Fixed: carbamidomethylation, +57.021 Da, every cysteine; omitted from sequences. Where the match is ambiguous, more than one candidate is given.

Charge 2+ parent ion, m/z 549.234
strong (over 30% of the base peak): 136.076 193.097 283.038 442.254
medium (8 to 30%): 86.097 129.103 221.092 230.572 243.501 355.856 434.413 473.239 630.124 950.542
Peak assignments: 473.239 (y3), 221.092 (b2), 129.103 (y1-H2O), 193.097 (a2), 136.076 (imm. Y)
Best hit: GYDAMSYYK
ID confidence: strong, 90%
Other contenders: none close
Modifications: none
Molecular formula: C50H68N10O16S
Calculated mass: 1096.4535 Da
Matched intensity: 53%
Backbone bonds with an ion: 2 of 8
Protein match: Alpha-1,4 glucan phosphorylase (PYGL, A0A671WE08)
Position in protein: 724-732
Species: Sparus aurata
Precursor neutral mass: 1096.453 Da

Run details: Sample organism: Sparus aurata. Recorded for this sample: material: liver; trial: overcrowding; time: 54 days. The proteins underwent trypsin digestion. Mass spectrometer: Q Exactive.